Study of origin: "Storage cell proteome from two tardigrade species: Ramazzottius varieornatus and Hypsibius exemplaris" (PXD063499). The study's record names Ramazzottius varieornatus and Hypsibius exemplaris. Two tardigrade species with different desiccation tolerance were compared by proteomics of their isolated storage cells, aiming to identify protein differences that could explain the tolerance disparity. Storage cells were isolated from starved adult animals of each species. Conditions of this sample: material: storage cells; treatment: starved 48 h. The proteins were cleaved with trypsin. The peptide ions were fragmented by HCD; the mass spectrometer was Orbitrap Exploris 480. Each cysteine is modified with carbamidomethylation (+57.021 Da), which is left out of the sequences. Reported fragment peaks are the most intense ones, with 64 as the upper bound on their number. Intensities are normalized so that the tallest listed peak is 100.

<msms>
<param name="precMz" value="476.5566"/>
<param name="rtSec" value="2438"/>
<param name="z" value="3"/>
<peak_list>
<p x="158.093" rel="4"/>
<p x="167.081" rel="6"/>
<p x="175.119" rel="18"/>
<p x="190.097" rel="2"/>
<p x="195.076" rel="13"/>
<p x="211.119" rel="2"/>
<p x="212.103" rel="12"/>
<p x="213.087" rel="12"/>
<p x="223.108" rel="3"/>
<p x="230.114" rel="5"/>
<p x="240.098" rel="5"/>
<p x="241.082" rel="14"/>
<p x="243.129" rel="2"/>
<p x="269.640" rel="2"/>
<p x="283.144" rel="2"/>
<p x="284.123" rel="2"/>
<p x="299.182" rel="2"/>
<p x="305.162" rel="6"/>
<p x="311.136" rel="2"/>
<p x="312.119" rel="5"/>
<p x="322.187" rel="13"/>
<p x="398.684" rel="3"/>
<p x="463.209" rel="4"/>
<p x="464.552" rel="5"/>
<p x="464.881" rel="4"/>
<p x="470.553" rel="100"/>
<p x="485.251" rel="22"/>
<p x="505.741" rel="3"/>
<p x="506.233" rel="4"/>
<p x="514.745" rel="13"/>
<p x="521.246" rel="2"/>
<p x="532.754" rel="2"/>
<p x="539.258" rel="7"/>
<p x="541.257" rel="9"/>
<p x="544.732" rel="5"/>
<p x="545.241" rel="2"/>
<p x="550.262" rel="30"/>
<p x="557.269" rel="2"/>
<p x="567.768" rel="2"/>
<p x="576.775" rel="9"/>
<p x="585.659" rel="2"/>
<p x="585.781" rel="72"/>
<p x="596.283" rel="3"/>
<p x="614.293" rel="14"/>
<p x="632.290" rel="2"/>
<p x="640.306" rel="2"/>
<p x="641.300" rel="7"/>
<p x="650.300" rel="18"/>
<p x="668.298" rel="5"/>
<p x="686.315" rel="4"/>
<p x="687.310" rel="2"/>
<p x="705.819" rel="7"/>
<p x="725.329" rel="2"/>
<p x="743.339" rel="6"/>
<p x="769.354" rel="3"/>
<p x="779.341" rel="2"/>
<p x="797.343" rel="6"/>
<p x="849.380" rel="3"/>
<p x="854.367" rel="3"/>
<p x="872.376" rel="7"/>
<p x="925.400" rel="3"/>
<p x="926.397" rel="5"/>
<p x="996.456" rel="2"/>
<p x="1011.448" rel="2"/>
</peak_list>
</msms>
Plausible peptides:
- QEAAREEEYFR | 0.99
Mods: none | Calculated mass: 1426.6477 Da | Precursor error: +0.2 ppm | Intensity explained: 80% | Bonds covered: 10 of 10 | Source protein: ATP synthase F1 subunit epsilon (RvY_18465-1, A0A1D1WBA4) | Species: Ramazzottius varieornatus | Residues the ladder does not order: none
Fragment matches:
ion	m/z
y1-17	158.093
y1	175.119
a2	230.114
b2-18	240.098
b2-17	241.082
y3^2+	243.129
b5-18^2+	269.640
int AAR	299.182
y2-17	305.162
b3-18	311.136
b3-17	312.119
y2	322.187
b7-18^2+	398.684
b8-18^2+	463.209
precursor-18^3+	470.553
y3	485.251
y7-18^2+	505.741
y7-17^2+	506.233
y7^2+	514.745
b5-17	539.258
y8-18^2+	541.257
b9-18^2+	544.732
y8^2+	550.262
y9-18^2+	576.775
y9^2+	585.781
y4-18	596.283
y4	614.293
y10-18^2+	641.300
y10^2+	650.300
b6-17	668.298
y5-18	725.329
y5	743.339
b7-17	797.343
y6-18	854.367
y6	872.376
b8-18	925.400
y7-17	1011.448